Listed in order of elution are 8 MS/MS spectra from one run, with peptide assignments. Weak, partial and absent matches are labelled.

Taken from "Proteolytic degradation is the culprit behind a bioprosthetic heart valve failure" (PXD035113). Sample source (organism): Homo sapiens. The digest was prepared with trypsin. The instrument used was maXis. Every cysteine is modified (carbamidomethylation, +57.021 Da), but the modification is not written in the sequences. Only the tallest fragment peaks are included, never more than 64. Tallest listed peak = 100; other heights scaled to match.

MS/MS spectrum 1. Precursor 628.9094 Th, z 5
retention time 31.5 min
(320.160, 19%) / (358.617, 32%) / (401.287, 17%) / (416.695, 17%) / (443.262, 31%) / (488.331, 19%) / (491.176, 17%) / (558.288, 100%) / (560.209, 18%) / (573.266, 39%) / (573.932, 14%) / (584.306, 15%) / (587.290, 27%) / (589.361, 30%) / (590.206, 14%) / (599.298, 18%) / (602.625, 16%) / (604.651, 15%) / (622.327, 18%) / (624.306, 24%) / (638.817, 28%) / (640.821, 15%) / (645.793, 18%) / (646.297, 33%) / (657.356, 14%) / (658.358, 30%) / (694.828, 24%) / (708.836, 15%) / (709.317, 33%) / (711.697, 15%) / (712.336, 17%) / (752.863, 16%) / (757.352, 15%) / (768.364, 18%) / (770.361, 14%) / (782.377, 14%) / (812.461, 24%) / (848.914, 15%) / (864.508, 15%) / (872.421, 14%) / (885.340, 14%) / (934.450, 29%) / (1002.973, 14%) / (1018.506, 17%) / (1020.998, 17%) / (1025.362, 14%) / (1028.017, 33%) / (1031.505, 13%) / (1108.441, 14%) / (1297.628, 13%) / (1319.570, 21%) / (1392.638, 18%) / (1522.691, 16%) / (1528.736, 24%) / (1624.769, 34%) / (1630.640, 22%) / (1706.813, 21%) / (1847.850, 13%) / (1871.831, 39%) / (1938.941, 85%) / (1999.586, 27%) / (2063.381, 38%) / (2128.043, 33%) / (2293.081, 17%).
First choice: (pyro)-QESGYLIEEIGDVLLARFDGAEGSWFQK [60%]
Identified fragments:
(320.160, 19%) [none] / (358.617, 32%) [none] / (401.287, 17%) [none] / (416.695, 17%) [none] / (443.262, 31%) [none] / (488.331, 19%) [none] / (491.176, 17%) [none] / (558.288, 100%) [none] / (560.209, 18%) [none] / (573.266, 39%) [none] / (573.932, 14%) [none] / (584.306, 15%) [none] / (587.290, 27%) [none] / (589.361, 30%) [none] / (590.206, 14%) [none] / (599.298, 18%) [none] / (602.625, 16%) [none] / (604.651, 15%) [none] / (622.327, 18%) [none] / (624.306, 24%) [none] / (638.817, 28%) [none] / (640.821, 15%) [none] / (645.793, 18%) [none] / (646.297, 33%) [none] / (657.356, 14%) [none] / (658.358, 30%) [none] / (694.828, 24%) [none] / (708.836, 15%) [none] / (709.317, 33%) [none] / (711.697, 15%) [none] / (712.336, 17%) [none] / (752.863, 16%) [none] / (757.352, 15%) [b7-NH3] / (768.364, 18%) [none] / (770.361, 14%) [none] / (782.377, 14%) [none] / (812.461, 24%) [none] / (848.914, 15%) [none] / (864.508, 15%) [none] / (872.421, 14%) [none] / (885.340, 14%) [none] / (934.450, 29%) [y8-H2O] / (1002.973, 14%) [none] / (1018.506, 17%) [none] / (1020.998, 17%) [none] / (1025.362, 14%) [none] / (1028.017, 33%) [none] / (1031.505, 13%) [none] / (1108.441, 14%) [none] / (1297.628, 13%) [none] / (1319.570, 21%) [none] / (1392.638, 18%) [none] / (1522.691, 16%) [none] / (1528.736, 24%) [none] / (1624.769, 34%) [none] / (1630.640, 22%) [none] / (1706.813, 21%) [none] / (1847.850, 13%) [none] / (1871.831, 39%) [none] / (1938.941, 85%) [y17] / (1999.586, 27%) [none] / (2063.381, 38%) [none] / (2128.043, 33%) [none] / (2293.081, 17%) [none].

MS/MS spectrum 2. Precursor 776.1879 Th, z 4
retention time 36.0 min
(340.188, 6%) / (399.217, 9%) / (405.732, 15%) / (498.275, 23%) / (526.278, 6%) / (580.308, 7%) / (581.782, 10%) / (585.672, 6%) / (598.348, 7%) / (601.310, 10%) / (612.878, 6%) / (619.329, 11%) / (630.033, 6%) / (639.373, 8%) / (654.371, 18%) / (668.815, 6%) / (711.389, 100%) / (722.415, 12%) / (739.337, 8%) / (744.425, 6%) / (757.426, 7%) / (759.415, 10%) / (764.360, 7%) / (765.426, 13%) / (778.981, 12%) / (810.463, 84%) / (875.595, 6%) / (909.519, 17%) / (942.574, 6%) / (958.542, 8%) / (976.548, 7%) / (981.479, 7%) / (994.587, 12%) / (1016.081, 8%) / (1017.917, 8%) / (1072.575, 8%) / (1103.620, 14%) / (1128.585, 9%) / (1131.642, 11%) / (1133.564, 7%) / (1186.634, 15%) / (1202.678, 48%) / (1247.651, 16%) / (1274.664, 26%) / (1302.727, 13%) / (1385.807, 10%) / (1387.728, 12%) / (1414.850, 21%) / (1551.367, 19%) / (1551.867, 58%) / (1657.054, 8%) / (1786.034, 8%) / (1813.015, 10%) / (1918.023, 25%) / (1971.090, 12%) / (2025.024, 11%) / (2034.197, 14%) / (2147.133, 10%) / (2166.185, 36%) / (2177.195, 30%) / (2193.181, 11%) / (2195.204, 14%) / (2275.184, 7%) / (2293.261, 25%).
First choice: QVRPIVGPFHAVLKLEMNYVVGGVVSHR [90%]
Explained intensity: 52%
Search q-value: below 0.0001
Source protein: Fibulin-1 (FBLN1, P23142)
Identified fragments:
(340.188, 6%) [none] / (399.217, 9%) [y3] / (405.732, 15%) [y8++] / (498.275, 23%) [y4] / (526.278, 6%) [none] / (580.308, 7%) [none] / (581.782, 10%) [none] / (585.672, 6%) [none] / (598.348, 7%) [none] / (601.310, 10%) [none] / (612.878, 6%) [none] / (619.329, 11%) [none] / (630.033, 6%) [none] / (639.373, 8%) [b17+++] / (654.371, 18%) [y6] / (668.815, 6%) [none] / (711.389, 100%) [y7] / (722.415, 12%) [none] / (739.337, 8%) [none] / (744.425, 6%) [none] / (757.426, 7%) [none] / (759.415, 10%) [none] / (764.360, 7%) [none] / (765.426, 13%) [none] / (778.981, 12%) [none] / (810.463, 84%) [y8] / (875.595, 6%) [none] / (909.519, 17%) [y9] / (942.574, 6%) [none] / (958.542, 8%) [b17++] / (976.548, 7%) [b27+++] / (981.479, 7%) [none] / (994.587, 12%) [b9] / (1016.081, 8%) [none] / (1017.917, 8%) [none] / (1072.575, 8%) [y10] / (1103.620, 14%) [none] / (1128.585, 9%) [none] / (1131.642, 11%) [b10] / (1133.564, 7%) [none] / (1186.634, 15%) [y11] / (1202.678, 48%) [b11] / (1247.651, 16%) [none] / (1274.664, 26%) [none] / (1302.727, 13%) [b24++] / (1385.807, 10%) [none] / (1387.728, 12%) [none] / (1414.850, 21%) [b13] / (1551.367, 19%) [p++] / (1551.867, 58%) [p++ iso1] / (1657.054, 8%) [none] / (1786.034, 8%) [none] / (1813.015, 10%) [none] / (1918.023, 25%) [none] / (1971.090, 12%) [y18] / (2025.024, 11%) [none] / (2034.197, 14%) [none] / (2147.133, 10%) [none] / (2166.185, 36%) [none] / (2177.195, 30%) [none] / (2193.181, 11%) [b19] / (2195.204, 14%) [none] / (2275.184, 7%) [none] / (2293.261, 25%) [none].

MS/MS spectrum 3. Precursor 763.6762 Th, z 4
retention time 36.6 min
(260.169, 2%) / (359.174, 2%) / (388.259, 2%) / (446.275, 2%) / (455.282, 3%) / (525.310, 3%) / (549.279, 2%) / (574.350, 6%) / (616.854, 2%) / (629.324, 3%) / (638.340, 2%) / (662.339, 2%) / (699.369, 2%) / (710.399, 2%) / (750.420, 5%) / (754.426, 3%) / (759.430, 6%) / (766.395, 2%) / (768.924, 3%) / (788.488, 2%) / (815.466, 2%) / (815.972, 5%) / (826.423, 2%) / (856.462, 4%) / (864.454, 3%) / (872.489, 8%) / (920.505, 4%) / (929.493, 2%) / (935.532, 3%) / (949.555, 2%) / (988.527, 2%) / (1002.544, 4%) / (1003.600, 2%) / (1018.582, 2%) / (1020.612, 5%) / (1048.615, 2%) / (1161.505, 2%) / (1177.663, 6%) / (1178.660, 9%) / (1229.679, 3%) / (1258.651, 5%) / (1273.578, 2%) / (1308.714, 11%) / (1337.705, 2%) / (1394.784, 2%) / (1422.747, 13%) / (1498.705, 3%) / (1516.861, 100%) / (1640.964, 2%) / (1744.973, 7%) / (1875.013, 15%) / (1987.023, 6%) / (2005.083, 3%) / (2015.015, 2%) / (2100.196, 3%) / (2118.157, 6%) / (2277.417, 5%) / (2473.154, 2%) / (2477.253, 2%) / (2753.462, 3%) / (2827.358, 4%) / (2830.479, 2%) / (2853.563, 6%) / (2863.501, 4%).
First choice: GRFPLIQGCLVKFLSSSLLAISQYPTR [60%]
Identified fragments:
(260.169, 2%) [none] / (359.174, 2%) [none] / (388.259, 2%) [none] / (446.275, 2%) [none] / (455.282, 3%) [none] / (525.310, 3%) [none] / (549.279, 2%) [none] / (574.350, 6%) [none] / (616.854, 2%) [none] / (629.324, 3%) [none] / (638.340, 2%) [none] / (662.339, 2%) [none] / (699.369, 2%) [none] / (710.399, 2%) [none] / (750.420, 5%) [b13-NH3++] / (754.426, 3%) [none] / (759.430, 6%) [p-NH3++++] / (766.395, 2%) [none] / (768.924, 3%) [none] / (788.488, 2%) [none] / (815.466, 2%) [b14++] / (815.972, 5%) [none] / (826.423, 2%) [none] / (856.462, 4%) [none] / (864.454, 3%) [y7] / (872.489, 8%) [none] / (920.505, 4%) [none] / (929.493, 2%) [none] / (935.532, 3%) [none] / (949.555, 2%) [none] / (988.527, 2%) [none] / (1002.544, 4%) [b18++] / (1003.600, 2%) [none] / (1018.582, 2%) [none] / (1020.612, 5%) [none] / (1048.615, 2%) [none] / (1161.505, 2%) [none] / (1177.663, 6%) [none] / (1178.660, 9%) [none] / (1229.679, 3%) [none] / (1258.651, 5%) [none] / (1273.578, 2%) [none] / (1308.714, 11%) [none] / (1337.705, 2%) [none] / (1394.784, 2%) [none] / (1422.747, 13%) [y13] / (1498.705, 3%) [none] / (1516.861, 100%) [b13] / (1640.964, 2%) [none] / (1744.973, 7%) [none] / (1875.013, 15%) [none] / (1987.023, 6%) [none] / (2005.083, 3%) [none] / (2015.015, 2%) [none] / (2100.196, 3%) [b19-NH3] / (2118.157, 6%) [none] / (2277.417, 5%) [none] / (2473.154, 2%) [none] / (2477.253, 2%) [none] / (2753.462, 3%) [none] / (2827.358, 4%) [none] / (2830.479, 2%) [none] / (2853.563, 6%) [none] / (2863.501, 4%) [none].

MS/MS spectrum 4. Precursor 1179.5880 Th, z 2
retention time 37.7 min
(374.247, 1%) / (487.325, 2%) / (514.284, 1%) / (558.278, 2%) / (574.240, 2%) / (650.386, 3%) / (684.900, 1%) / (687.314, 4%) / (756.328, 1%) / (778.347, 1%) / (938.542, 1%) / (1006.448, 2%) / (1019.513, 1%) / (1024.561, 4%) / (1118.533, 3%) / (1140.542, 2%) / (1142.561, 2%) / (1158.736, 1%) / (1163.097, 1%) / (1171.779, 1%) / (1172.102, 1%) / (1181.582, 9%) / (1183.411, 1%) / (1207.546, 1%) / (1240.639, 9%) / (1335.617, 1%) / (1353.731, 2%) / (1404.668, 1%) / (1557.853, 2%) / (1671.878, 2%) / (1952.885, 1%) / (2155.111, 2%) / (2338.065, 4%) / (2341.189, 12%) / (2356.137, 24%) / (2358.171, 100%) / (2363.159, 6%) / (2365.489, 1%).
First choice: SDIEIENGFISESSSIYILNK [90%]
Explained intensity: 61%
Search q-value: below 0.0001
Identified fragments:
(374.247, 1%) [y3] / (487.325, 2%) [y4] / (514.284, 1%) [none] / (558.278, 2%) [b5] / (574.240, 2%) [none] / (650.386, 3%) [y5] / (684.900, 1%) [none] / (687.314, 4%) [b6] / (756.328, 1%) [none] / (778.347, 1%) [none] / (938.542, 1%) [none] / (1006.448, 2%) [none] / (1019.513, 1%) [none] / (1024.561, 4%) [y9] / (1118.533, 3%) [b10] / (1140.542, 2%) [none] / (1142.561, 2%) [none] / (1158.736, 1%) [none] / (1163.097, 1%) [none] / (1171.779, 1%) [none] / (1172.102, 1%) [none] / (1181.582, 9%) [none] / (1183.411, 1%) [none] / (1207.546, 1%) [none] / (1240.639, 9%) [y11] / (1335.617, 1%) [none] / (1353.731, 2%) [y12] / (1404.668, 1%) [none] / (1557.853, 2%) [none] / (1671.878, 2%) [y15] / (1952.885, 1%) [none] / (2155.111, 2%) [none] / (2338.065, 4%) [none] / (2341.189, 12%) [none] / (2356.137, 24%) [none] / (2358.171, 100%) [p] / (2363.159, 6%) [none] / (2365.489, 1%) [none].

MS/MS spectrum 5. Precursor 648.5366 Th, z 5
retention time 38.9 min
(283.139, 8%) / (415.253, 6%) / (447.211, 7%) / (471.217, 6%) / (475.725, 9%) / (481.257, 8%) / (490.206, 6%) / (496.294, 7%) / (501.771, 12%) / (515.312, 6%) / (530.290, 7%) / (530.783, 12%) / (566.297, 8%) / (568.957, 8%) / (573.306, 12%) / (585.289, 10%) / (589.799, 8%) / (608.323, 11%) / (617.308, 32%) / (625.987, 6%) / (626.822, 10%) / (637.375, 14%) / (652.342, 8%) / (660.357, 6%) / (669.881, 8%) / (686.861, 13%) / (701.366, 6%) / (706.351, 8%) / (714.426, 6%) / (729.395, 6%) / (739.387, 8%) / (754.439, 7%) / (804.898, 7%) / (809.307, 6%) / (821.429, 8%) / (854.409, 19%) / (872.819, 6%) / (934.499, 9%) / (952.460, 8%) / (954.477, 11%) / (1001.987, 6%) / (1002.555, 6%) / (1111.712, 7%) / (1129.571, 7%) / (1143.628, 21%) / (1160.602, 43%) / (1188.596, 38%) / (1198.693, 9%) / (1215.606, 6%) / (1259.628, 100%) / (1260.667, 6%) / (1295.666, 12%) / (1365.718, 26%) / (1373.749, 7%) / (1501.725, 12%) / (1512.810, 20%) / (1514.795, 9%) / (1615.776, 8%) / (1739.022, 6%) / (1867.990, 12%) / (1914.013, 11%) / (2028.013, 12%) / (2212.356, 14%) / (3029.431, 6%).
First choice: RFLVHDSFWALPEQFLGNKVDSYGGSLR [90%]
Explained intensity: 40%
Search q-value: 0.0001
Source protein: Basement membrane-specific heparan sulfate proteoglycan core protein (HSPG2, P98160)
Identified fragments:
(283.139, 8%) [none] / (415.253, 6%) [none] / (447.211, 7%) [none] / (471.217, 6%) [none] / (475.725, 9%) [none] / (481.257, 8%) [none] / (490.206, 6%) [none] / (496.294, 7%) [none] / (501.771, 12%) [b8++] / (515.312, 6%) [none] / (530.290, 7%) [none] / (530.783, 12%) [none] / (566.297, 8%) [none] / (568.957, 8%) [none] / (573.306, 12%) [none] / (585.289, 10%) [none] / (589.799, 8%) [y11-NH3++] / (608.323, 11%) [none] / (617.308, 32%) [none] / (625.987, 6%) [none] / (626.822, 10%) [y12++] / (637.375, 14%) [none] / (652.342, 8%) [y6] / (660.357, 6%) [none] / (669.881, 8%) [none] / (686.861, 13%) [b11++] / (701.366, 6%) [none] / (706.351, 8%) [none] / (714.426, 6%) [none] / (729.395, 6%) [none] / (739.387, 8%) [y7] / (754.439, 7%) [none] / (804.898, 7%) [none] / (809.307, 6%) [none] / (821.429, 8%) [none] / (854.409, 19%) [y8] / (872.819, 6%) [none] / (934.499, 9%) [none] / (952.460, 8%) [none] / (954.477, 11%) [none] / (1001.987, 6%) [none] / (1002.555, 6%) [none] / (1111.712, 7%) [none] / (1129.571, 7%) [none] / (1143.628, 21%) [none] / (1160.602, 43%) [a9] / (1188.596, 38%) [b9] / (1198.693, 9%) [none] / (1215.606, 6%) [none] / (1259.628, 100%) [b10] / (1260.667, 6%) [none] / (1295.666, 12%) [none] / (1365.718, 26%) [y13] / (1373.749, 7%) [none] / (1501.725, 12%) [none] / (1512.810, 20%) [y14] / (1514.795, 9%) [none] / (1615.776, 8%) [none] / (1739.022, 6%) [none] / (1867.990, 12%) [none] / (1914.013, 11%) [none] / (2028.013, 12%) [none] / (2212.356, 14%) [none] / (3029.431, 6%) [none].

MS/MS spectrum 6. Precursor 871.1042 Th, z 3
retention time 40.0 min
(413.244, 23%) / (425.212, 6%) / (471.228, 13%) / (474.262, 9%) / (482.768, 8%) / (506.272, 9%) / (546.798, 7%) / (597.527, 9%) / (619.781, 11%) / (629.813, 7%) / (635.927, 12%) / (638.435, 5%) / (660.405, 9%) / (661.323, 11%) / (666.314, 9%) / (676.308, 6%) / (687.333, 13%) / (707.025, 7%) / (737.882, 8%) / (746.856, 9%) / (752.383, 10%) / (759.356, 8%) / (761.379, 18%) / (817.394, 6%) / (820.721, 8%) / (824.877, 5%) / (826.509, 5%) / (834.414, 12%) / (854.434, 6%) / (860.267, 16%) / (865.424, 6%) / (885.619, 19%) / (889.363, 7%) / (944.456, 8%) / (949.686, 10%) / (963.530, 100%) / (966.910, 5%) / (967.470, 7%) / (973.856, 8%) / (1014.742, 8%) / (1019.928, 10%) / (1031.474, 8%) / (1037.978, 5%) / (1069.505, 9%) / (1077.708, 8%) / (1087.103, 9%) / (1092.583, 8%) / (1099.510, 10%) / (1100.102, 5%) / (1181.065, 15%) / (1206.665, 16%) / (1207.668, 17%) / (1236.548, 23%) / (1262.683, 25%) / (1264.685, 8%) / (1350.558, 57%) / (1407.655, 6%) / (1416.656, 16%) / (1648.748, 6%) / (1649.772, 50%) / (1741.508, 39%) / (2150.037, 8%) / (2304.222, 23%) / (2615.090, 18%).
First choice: AGFGRPDGEYWLGLEPVYQLTSR [60%]
Identified fragments:
(413.244, 23%) [internal-LGLE] / (425.212, 6%) [none] / (471.228, 13%) [none] / (474.262, 9%) [none] / (482.768, 8%) [none] / (506.272, 9%) [none] / (546.798, 7%) [y9++] / (597.527, 9%) [none] / (619.781, 11%) [none] / (629.813, 7%) [none] / (635.927, 12%) [none] / (638.435, 5%) [none] / (660.405, 9%) [none] / (661.323, 11%) [none] / (666.314, 9%) [b12-H2O++] / (676.308, 6%) [none] / (687.333, 13%) [none] / (707.025, 7%) [none] / (737.882, 8%) [none] / (746.856, 9%) [none] / (752.383, 10%) [none] / (759.356, 8%) [none] / (761.379, 18%) [none] / (817.394, 6%) [none] / (820.721, 8%) [none] / (824.877, 5%) [b15++] / (826.509, 5%) [none] / (834.414, 12%) [none] / (854.434, 6%) [y14-NH3++] / (860.267, 16%) [none] / (865.424, 6%) [p-NH3+++] / (885.619, 19%) [none] / (889.363, 7%) [none] / (944.456, 8%) [none] / (949.686, 10%) [none] / (963.530, 100%) [y8] / (966.910, 5%) [none] / (967.470, 7%) [none] / (973.856, 8%) [none] / (1014.742, 8%) [none] / (1019.928, 10%) [none] / (1031.474, 8%) [none] / (1037.978, 5%) [none] / (1069.505, 9%) [none] / (1077.708, 8%) [none] / (1087.103, 9%) [none] / (1092.583, 8%) [y9] / (1099.510, 10%) [none] / (1100.102, 5%) [none] / (1181.065, 15%) [none] / (1206.665, 16%) [none] / (1207.668, 17%) [none] / (1236.548, 23%) [b11] / (1262.683, 25%) [y11] / (1264.685, 8%) [none] / (1350.558, 57%) [none] / (1407.655, 6%) [none] / (1416.656, 16%) [none] / (1648.748, 6%) [b15] / (1649.772, 50%) [none] / (1741.508, 39%) [none] / (2150.037, 8%) [none] / (2304.222, 23%) [none] / (2615.090, 18%) [none].

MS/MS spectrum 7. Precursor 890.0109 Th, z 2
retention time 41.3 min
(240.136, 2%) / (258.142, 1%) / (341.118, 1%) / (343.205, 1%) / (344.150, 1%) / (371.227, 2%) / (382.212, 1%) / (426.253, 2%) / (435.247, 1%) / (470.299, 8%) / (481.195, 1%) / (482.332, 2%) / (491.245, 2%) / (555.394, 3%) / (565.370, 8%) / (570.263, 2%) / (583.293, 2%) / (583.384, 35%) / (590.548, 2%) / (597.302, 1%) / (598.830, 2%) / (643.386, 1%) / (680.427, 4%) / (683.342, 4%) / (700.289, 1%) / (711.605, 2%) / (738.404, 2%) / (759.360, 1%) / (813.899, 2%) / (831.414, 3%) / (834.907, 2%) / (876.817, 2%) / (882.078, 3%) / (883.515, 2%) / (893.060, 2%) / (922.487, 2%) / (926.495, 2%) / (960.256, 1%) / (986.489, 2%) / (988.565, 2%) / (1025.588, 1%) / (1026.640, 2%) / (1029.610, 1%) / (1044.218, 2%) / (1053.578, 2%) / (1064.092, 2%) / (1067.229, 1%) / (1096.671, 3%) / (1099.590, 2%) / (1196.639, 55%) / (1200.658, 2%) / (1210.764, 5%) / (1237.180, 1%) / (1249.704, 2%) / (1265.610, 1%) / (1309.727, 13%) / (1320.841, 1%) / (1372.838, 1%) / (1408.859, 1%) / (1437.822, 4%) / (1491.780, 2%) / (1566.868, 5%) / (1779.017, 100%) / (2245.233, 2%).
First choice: VLEKLPGLVFLYMEK [99%]
Explained intensity: 74%
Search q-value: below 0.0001
Source protein: Prolargin (PRELP, P51888)
Identified fragments:
(240.136, 2%) [none] / (258.142, 1%) [y2-H2O] / (341.118, 1%) [none] / (343.205, 1%) [none] / (344.150, 1%) [none] / (371.227, 2%) [none] / (382.212, 1%) [none] / (426.253, 2%) [none] / (435.247, 1%) [none] / (470.299, 8%) [b4] / (481.195, 1%) [none] / (482.332, 2%) [none] / (491.245, 2%) [none] / (555.394, 3%) [none] / (565.370, 8%) [b5-H2O] / (570.263, 2%) [y4] / (583.293, 2%) [none] / (583.384, 35%) [b5] / (590.548, 2%) [none] / (597.302, 1%) [none] / (598.830, 2%) [y10++] / (643.386, 1%) [none] / (680.427, 4%) [b6] / (683.342, 4%) [y5] / (700.289, 1%) [none] / (711.605, 2%) [none] / (738.404, 2%) [none] / (759.360, 1%) [none] / (813.899, 2%) [none] / (831.414, 3%) [none] / (834.907, 2%) [none] / (876.817, 2%) [none] / (882.078, 3%) [none] / (883.515, 2%) [none] / (893.060, 2%) [none] / (922.487, 2%) [none] / (926.495, 2%) [none] / (960.256, 1%) [none] / (986.489, 2%) [none] / (988.565, 2%) [none] / (1025.588, 1%) [none] / (1026.640, 2%) [none] / (1029.610, 1%) [none] / (1044.218, 2%) [none] / (1053.578, 2%) [none] / (1064.092, 2%) [none] / (1067.229, 1%) [none] / (1096.671, 3%) [b10] / (1099.590, 2%) [y9] / (1196.639, 55%) [y10] / (1200.658, 2%) [none] / (1210.764, 5%) [none] / (1237.180, 1%) [none] / (1249.704, 2%) [none] / (1265.610, 1%) [none] / (1309.727, 13%) [y11] / (1320.841, 1%) [none] / (1372.838, 1%) [b12] / (1408.859, 1%) [none] / (1437.822, 4%) [y12] / (1491.780, 2%) [none] / (1566.868, 5%) [y13] / (1779.017, 100%) [p] / (2245.233, 2%) [none].

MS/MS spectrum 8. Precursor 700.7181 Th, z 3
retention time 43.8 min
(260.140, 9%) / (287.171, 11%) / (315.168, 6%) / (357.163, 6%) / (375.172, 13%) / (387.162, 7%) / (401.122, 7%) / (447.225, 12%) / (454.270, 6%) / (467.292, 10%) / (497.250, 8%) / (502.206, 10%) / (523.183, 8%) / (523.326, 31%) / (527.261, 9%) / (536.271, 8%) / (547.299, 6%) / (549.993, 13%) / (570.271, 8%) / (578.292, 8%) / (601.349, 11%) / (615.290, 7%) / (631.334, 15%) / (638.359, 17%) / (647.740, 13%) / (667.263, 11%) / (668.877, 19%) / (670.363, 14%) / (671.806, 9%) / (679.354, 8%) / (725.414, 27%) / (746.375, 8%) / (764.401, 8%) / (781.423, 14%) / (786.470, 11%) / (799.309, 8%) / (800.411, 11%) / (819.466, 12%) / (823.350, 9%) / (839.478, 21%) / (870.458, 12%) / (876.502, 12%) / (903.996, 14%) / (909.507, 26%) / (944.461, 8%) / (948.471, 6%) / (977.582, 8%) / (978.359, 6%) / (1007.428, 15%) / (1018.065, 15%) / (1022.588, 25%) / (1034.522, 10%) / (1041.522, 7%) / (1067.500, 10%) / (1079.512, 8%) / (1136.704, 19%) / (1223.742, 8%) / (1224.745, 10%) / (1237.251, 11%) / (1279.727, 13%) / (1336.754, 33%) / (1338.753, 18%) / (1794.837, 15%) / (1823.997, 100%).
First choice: LYSTWIGGSILASLDTFKK [90%]
Explained intensity: 39%
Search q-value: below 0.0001
Identified fragments:
(260.140, 9%) [none] / (287.171, 11%) [none] / (315.168, 6%) [internal-IGGS] / (357.163, 6%) [none] / (375.172, 13%) [none] / (387.162, 7%) [none] / (401.122, 7%) [none] / (447.225, 12%) [b4-H2O] / (454.270, 6%) [none] / (467.292, 10%) [none] / (497.250, 8%) [none] / (502.206, 10%) [none] / (523.183, 8%) [none] / (523.326, 31%) [y4] / (527.261, 9%) [none] / (536.271, 8%) [none] / (547.299, 6%) [none] / (549.993, 13%) [none] / (570.271, 8%) [none] / (578.292, 8%) [none] / (601.349, 11%) [none] / (615.290, 7%) [none] / (631.334, 15%) [none] / (638.359, 17%) [y5] / (647.740, 13%) [none] / (667.263, 11%) [none] / (668.877, 19%) [y13++] / (670.363, 14%) [none] / (671.806, 9%) [none] / (679.354, 8%) [none] / (725.414, 27%) [y14++] / (746.375, 8%) [none] / (764.401, 8%) [b6] / (781.423, 14%) [none] / (786.470, 11%) [none] / (799.309, 8%) [none] / (800.411, 11%) [none] / (819.466, 12%) [none] / (823.350, 9%) [none] / (839.478, 21%) [none] / (870.458, 12%) [none] / (876.502, 12%) [none] / (903.996, 14%) [y17-NH3++] / (909.507, 26%) [y8] / (944.461, 8%) [none] / (948.471, 6%) [none] / (977.582, 8%) [none] / (978.359, 6%) [none] / (1007.428, 15%) [none] / (1018.065, 15%) [none] / (1022.588, 25%) [y9] / (1034.522, 10%) [none] / (1041.522, 7%) [none] / (1067.500, 10%) [none] / (1079.512, 8%) [none] / (1136.704, 19%) [none] / (1223.742, 8%) [none] / (1224.745, 10%) [none] / (1237.251, 11%) [none] / (1279.727, 13%) [y12] / (1336.754, 33%) [y13] / (1338.753, 18%) [none] / (1794.837, 15%) [none] / (1823.997, 100%) [y17].